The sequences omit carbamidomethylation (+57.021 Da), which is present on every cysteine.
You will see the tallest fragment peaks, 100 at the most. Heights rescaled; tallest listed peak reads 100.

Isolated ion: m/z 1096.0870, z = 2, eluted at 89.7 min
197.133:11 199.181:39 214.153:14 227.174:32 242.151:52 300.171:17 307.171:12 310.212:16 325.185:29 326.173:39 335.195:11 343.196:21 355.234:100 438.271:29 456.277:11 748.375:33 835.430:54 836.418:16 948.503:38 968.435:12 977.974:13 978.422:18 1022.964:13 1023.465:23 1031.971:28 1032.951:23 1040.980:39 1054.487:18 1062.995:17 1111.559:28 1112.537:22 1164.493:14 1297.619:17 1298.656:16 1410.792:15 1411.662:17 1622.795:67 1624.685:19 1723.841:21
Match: IIQLTPDLWYLSGGGLESTK [0.99]
Intensity explained: 58%; Cleavages seen: 10 of 19; Protein match: Iron-compound ABC transporter, iron-compound-binding protein (SPD_1652, A0A0H2ZMC3); Residues: 291-310; Species: Streptococcus pneumoniae; Neutral mass: 2190.159 Da; Stretches of unproven order: P6-L8, G13-E17, S18-K20
Assigned peaks: 199.181 -> a(2); 214.153 -> internal-IQ-CO; 227.174 -> b(2); 242.151 -> internal-IQ; 300.171 -> internal-LW; 325.185 -> internal-QLT-H2O; 335.195 -> y(3); 343.196 -> internal-QLT; 355.234 -> b(3); 456.277 -> internal-IQLT; 748.375 -> y(8); 835.430 -> y(9); 948.503 -> y(10); 1111.559 -> y(11); 1297.619 -> y(12); 1622.795 -> y(15); 1723.841 -> y(16)

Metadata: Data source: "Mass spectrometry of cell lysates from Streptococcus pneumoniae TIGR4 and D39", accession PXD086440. Species in the dataset: Streptococcus pneumoniae TIGR4 and Streptococcus pneumoniae D39. Recorded for this sample: strain: TIGR4; genotype: wild type; material: cell lysate; extract: size-exclusion fractions 4-5, >10 kDa, SDS-PAGE band. Cleavage enzyme: trypsin. Run on Q Exactive HF.